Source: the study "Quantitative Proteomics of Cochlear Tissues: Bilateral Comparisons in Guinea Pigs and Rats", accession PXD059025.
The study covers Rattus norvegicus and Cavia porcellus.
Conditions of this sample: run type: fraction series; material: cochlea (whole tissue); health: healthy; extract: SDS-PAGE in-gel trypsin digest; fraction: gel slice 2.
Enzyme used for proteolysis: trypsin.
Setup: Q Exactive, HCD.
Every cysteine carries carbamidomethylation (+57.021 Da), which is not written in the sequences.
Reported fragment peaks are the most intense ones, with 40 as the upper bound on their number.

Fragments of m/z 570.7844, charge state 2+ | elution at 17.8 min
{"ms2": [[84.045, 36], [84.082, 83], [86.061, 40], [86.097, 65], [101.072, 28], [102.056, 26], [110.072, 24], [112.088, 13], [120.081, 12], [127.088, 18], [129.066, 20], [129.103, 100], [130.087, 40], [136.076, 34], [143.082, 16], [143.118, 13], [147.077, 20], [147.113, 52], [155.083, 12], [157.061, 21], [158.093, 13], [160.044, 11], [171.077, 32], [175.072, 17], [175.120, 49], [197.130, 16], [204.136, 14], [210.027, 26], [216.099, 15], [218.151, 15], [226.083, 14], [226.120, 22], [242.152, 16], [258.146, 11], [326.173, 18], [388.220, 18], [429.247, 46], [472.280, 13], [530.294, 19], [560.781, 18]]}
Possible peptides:
1. SSSSYVTPQGK (almost certain, 99%)
Molecular formula: C48H77N13O19; Monoisotopic mass: 1139.5459 Da; Intensity explained: 47%; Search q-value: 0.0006; Protein's organism: Cavia porcellus; Measured neutral mass: 1139.554 Da; Order not shown by the fragments: S3-V6, P8-Q9
Peak labels:
imm Q-NH3	84.045
imm K-NH3	84.082
imm Q	101.072
y1-H2O	129.103
y1-NH3	130.087
imm Y	136.076
a2	147.077
y1	147.113
b2-H2O	157.061
b2	175.072
y2	204.136
y4	429.247
y5	530.294